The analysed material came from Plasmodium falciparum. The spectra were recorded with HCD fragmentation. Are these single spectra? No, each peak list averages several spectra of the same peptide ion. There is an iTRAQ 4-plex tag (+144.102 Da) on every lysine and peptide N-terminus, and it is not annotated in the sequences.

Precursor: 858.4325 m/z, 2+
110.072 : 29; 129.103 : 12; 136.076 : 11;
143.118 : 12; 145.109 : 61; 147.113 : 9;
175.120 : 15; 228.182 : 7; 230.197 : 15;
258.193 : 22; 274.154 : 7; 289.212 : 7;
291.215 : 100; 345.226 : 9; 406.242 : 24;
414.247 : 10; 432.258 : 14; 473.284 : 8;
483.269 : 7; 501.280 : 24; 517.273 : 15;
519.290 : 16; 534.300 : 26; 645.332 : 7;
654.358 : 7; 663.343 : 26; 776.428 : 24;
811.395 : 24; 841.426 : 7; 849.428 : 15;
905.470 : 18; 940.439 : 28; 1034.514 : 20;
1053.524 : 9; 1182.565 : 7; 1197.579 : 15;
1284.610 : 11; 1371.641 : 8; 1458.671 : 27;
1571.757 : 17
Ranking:
1. ISSSYEELEQDK - confident, 99%
Share of listed intensity explained: 80%
Assigned peaks:
imm. Y 136.076
intact tag 145.109
a1 230.197
b1 258.193
y1 291.215
b2 345.226
y2 406.242
b3-H2O 414.247
b3 432.258
b4-H2O 501.280
y3-NH3 517.273
b4 519.290
y3 534.300
y4-H2O 645.332
y4 663.343
y5 776.428
b6 811.395
p-H2O^2 849.428
y6 905.470
b7 940.439
y7 1034.514
b8 1053.524
b9 1182.565
y8 1197.579
y9 1284.610
y10 1371.641
y11 1458.671